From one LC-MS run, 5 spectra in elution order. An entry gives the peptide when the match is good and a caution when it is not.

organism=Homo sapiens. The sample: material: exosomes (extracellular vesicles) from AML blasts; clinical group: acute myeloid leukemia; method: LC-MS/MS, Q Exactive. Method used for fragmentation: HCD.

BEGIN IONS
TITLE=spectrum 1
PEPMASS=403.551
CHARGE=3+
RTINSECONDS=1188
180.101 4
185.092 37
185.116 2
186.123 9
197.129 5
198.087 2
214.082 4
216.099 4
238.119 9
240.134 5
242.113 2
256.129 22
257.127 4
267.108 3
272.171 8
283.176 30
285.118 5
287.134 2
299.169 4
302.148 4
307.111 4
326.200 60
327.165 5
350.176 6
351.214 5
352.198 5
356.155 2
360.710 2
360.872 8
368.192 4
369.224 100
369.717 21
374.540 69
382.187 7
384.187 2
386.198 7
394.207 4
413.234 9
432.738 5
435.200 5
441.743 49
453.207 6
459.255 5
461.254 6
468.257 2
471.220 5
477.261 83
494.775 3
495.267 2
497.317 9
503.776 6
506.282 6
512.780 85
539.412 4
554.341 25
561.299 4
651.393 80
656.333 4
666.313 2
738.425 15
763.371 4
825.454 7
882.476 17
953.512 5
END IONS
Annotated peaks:
y2 +PR 272.171
y3 +P 369.224
y3^2 185.116
y4 +K 497.317
y5 +G 554.341
y6 +P 651.393
y6^2 326.200
y7 +S 738.425
y7^2 369.717
y8 +S 825.454
y8^2 413.234
y9 +G 882.476
y9^2 441.743
y10 +A 953.512
y10^2 477.261
y11^2 +A 512.780
y12^3 +P 374.540
b2 +SP 185.092
b3 +A 256.129
b4 +A 327.165
b5 +G 384.187
b6 +S 471.220
y3-H2O 351.214
y3-NH3 352.198
y7-H2O^2 360.710
y9-H2O^2 432.738
y10-H2O^2 468.257
y11-H2O^2 503.776
b3-H2O 238.119
b6-H2O 453.207
a4 299.169
internal GK 186.123
internal AGS-H2O 198.087
internal AGS 216.099
internal PAA 240.134
internal SPG 242.113
internal PGK 283.176
internal AAGS 287.134
Candidates:
  SPAAGSSPGKPPR (confidence 0.99)
Protein's organism: Homo sapiens
Precursor neutral mass: 1207.631 Da

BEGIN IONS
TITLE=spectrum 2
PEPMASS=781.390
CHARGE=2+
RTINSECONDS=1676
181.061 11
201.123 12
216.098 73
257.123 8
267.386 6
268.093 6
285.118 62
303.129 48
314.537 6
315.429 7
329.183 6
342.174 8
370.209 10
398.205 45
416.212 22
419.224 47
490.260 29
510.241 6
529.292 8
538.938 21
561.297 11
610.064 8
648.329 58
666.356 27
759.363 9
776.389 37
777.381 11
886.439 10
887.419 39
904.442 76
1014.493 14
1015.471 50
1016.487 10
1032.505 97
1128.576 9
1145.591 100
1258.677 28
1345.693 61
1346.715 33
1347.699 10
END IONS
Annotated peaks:
y4 419.224
y5 +A 490.260
y6 +A 561.297
y7 +S 648.329
y8 +Q 776.389
y9 +Q 904.442
y10 +Q 1032.505
y11 +L 1145.591
y12 +L 1258.677
y13 +S 1345.693
b2 +SQ 216.098
b3 +S 303.129
b4 +L 416.212
b5 +L 529.292
y8-NH3 759.363
y9-H2O 886.439
y9-NH3 887.419
y10-H2O 1014.493
y10-NH3 1015.471
b3-H2O 285.118
b4-H2O 398.205
internal SL 201.123
internal QQ 257.123
internal QSL 329.183
internal LQQ 370.209
Candidates:
  SQSLLQQQSAAGSQK picked at isotope +1 (confidence 0.90)
Protein's organism: Homo sapiens
Precursor neutral mass: 1560.765 Da (M+1 peak)

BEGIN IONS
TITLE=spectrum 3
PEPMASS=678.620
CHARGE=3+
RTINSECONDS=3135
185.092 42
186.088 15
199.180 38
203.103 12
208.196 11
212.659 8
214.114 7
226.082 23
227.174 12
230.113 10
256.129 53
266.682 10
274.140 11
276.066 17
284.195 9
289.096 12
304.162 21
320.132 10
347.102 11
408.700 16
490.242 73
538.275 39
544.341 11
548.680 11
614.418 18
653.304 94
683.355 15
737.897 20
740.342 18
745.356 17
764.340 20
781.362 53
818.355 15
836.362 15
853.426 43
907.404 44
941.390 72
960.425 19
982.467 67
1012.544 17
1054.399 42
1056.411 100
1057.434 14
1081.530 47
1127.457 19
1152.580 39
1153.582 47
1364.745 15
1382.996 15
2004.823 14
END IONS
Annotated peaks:
y2 +ER 304.162
y3 +W 490.242
y4 +Y 653.304
y5 +Q 781.362
y6 +C[Carbamidomethyl] 941.390
y7 +D 1056.411
y8 +A 1127.457
b2 +LL 227.174
b3 +G 284.195
b8 836.362
b9 +A 907.404
y5-NH3 764.340
b8-H2O 818.355
b10-H2O 960.425
a2 199.180
internal DC[Carbamidomethyl] 276.066
internal C[Carbamidomethyl]Q 289.096
internal ADC[Carbamidomethyl] 347.102
Candidates:
  LLGTM[Oxidation]SGC[Carbamidomethyl]AADC[Carbamidomethyl]QYWER (confidence 0.99)
Protein's organism: Homo sapiens
Precursor neutral mass: 2032.838 Da

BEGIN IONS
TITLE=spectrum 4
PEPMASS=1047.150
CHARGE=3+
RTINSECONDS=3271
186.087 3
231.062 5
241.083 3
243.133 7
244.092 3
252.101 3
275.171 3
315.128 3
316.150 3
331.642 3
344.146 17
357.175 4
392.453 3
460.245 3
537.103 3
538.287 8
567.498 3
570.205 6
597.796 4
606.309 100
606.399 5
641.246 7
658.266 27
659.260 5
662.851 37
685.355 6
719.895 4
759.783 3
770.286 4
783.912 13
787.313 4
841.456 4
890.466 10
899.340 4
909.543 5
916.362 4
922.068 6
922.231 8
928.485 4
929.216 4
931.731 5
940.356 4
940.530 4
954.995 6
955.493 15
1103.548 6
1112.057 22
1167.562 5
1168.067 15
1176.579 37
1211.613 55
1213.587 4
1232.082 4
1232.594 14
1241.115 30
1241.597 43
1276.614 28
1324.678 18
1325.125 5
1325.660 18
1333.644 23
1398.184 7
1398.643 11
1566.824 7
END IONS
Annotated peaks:
y2 +QK 275.171
y4 +AN 460.245
y6 +PQ 685.355
y7 +R 841.456
y11 1211.613
y11^2 606.309
y12 +L 1324.678
y12^2 662.851
y14 +EI 1566.824
y14^2 783.912
y16^2 +NV 890.466
y17^2 +E 954.995
y20^2 +EGQ 1112.057
y21^2 +E 1176.579
y22^2 +E 1241.115
y23^2 +A 1276.614
y24^2 +N 1333.644
y25^2 +E 1398.184
b2 +DD 231.062
b3 +L 344.146
b6 +ENA 658.266
b7 +E 787.313
b8 +E 916.362
y11-NH3^2 597.796
y20-NH3^2 1103.548
y21-H2O^2 1167.562
y21-NH3^2 1168.067
y22-H2O^2 1232.082
y22-NH3^2 1232.594
y24-NH3^2 1325.125
b5-NH3 570.205
b6-NH3 641.246
b7-NH3 770.286
b8-NH3 899.340
a3 316.150
internal NA 186.087
internal LE 243.133
internal EN 244.092
internal ENA 315.128
internal LEN 357.175
y17^2 iso1 955.493
Candidates:
  DDLENAEEEGQENVEILPSGERPQANQK picked at isotope +1 (confidence 0.75)
  DDLEN[Deamidated]AEEEGQENVEILPSGERPQANQK (confidence 0.15)
Deamidation and a 13C precursor both add about 1 Da.
Protein's organism: Homo sapiens
Precursor neutral mass: 3138.428 Da (M+1 peak)

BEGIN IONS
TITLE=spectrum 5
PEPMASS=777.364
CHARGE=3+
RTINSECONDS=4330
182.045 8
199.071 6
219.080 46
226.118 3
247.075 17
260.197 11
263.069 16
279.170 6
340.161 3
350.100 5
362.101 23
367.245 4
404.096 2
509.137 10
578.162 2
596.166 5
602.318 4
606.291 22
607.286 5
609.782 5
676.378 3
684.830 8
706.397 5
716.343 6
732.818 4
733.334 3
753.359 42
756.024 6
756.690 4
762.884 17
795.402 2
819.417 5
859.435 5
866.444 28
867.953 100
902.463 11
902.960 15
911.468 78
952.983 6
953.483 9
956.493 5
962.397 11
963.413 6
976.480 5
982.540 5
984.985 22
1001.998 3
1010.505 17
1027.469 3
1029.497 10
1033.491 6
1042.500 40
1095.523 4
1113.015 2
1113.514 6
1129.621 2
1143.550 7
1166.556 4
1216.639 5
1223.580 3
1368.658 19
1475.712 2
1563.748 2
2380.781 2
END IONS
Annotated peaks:
y2 +LK 260.197
y5 +GC[Carbamidomethyl]E 606.291
y6 +F 753.359
y7 +L 866.444
y8 +Y 1029.497
y9 +N 1143.550
y11 +PQ 1368.658
y11^2 684.830
y12^2 +R 762.884
y14^2 +PL 867.953
y15^2 +S 911.468
y16^2 +M[Oxidation] 984.985
y17^2 +D 1042.500
b2 +DM 247.075
b3 +D 362.101
b4 +M[Oxidation] 509.137
b5 +S 596.166
b12^2 732.818
y14-NH3^2 859.435
y15-H2O^2 902.463
y15-NH3^2 902.960
y16-CH4SO^2 952.983
y16-NH3^2 976.480
y17-CH4SO^2 1010.505
y17-H2O^2 1033.491
b5-H2O 578.162
a2 219.080
precursor-CH4SO^3 756.024
internal PQ 226.118
internal DM[Oxidation] 263.069
internal PQN 340.161
internal DM[Oxidation]S 350.100
internal PLR 367.245
internal PLRPQN 706.397
y16-CH4SO^2 iso1 953.483
Candidates:
  DMDM[Oxidation]SPLRPQNYLFGC[Carbamidomethyl]ELK (confidence 0.99)
Protein's organism: Homo sapiens
Precursor neutral mass: 2329.070 Da